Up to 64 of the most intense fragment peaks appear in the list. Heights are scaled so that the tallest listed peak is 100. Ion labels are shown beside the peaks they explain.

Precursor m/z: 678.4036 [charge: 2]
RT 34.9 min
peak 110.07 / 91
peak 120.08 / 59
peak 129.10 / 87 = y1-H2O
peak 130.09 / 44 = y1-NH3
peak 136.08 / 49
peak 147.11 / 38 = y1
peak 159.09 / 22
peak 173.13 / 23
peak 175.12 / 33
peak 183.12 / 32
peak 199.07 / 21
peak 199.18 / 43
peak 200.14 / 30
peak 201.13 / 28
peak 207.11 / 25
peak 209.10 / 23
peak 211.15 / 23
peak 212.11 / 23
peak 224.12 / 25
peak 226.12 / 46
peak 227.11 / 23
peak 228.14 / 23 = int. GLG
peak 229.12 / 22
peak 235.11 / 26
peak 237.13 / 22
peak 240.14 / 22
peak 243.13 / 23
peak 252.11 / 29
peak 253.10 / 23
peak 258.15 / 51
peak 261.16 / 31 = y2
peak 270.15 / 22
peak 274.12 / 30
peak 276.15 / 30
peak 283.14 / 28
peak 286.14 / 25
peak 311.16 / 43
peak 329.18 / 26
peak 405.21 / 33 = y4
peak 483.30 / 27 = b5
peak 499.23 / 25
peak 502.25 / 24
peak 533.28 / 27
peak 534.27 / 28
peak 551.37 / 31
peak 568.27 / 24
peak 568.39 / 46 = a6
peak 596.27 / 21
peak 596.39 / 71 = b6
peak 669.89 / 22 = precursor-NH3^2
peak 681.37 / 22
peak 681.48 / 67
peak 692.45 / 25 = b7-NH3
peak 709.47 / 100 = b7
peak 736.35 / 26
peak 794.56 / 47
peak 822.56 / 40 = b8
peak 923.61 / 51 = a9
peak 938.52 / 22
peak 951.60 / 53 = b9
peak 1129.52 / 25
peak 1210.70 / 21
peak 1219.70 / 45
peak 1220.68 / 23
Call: RVGLGILIESGNK
Conf.: 0.99
Backbone bonds with an ion: 7 of 12
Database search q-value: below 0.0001
Protein: TRPM8 channel-associated factor 3 (LOC100358868, G1SF28)
Position in protein: 387-399
Organism: Oryctolagus cuniculus
Residues the ladder does not order: R1-G5, S10-G11

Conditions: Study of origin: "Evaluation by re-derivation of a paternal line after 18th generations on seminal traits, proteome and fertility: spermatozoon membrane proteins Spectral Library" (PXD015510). Source species: Oryctolagus cuniculus cuniculus. The study asks whether 18 generations of selection for daily growth in a paternal rabbit line changed seminal traits, seminal plasma and sperm proteome, and fertility, comparing two groups re-derived from vitrified embryos. This dataset is the spectral library for spermatozoon membrane proteins, built from a pool of all membrane samples. Recorded for this sample: strain: paternal line R; material: spermatozoa. The protease used was trypsin. For these measurements the instrument was TripleTOF 5600.